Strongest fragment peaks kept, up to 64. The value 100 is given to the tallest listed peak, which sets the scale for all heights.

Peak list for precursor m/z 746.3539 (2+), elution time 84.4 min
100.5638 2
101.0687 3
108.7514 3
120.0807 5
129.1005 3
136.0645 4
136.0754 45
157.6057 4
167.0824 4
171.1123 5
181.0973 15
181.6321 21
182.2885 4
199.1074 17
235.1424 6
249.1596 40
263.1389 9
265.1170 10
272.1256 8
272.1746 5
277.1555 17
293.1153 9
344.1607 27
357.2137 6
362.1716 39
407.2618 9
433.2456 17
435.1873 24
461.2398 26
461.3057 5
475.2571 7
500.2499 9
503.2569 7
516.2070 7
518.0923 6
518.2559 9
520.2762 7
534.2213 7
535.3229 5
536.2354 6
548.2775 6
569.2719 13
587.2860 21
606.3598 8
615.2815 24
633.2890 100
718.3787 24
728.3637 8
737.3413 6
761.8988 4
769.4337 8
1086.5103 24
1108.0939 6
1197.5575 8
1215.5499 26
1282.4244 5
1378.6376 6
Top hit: IYESDDYAQFLK (confidence 99%)
Molecular formula: C69H98N14O23
Monoisotopic mass: 1490.6929 Da
Mass error: +0.2 ppm
Share of listed intensity explained: 29%
Order not shown by the fragments: F10-K12
Marked peaks: imm F (120.0807), y1-H2O (129.1005), imm Y (136.0754), a2 (249.1596), b2 (277.1555), y3 (407.2618), y8 2+ (500.2499), y4 (535.3229), y5 (606.3598), prec-H2O 2+ (737.3413), y6 (769.4337), y9 (1086.5103), y10-H2O (1197.5575), y10 (1215.5499), y11 (1378.6376)

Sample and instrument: Species of origin: Arabidopsis thaliana. Conditions of this sample: genotype: DCS1 overexpression (YFP tag); treatment: immunoprecipitation bait DCS1 (YFP tag). The proteins were cleaved with trypsin. Peptides were fragmented with HCD and the spectra were recorded on Orbitrap Fusion.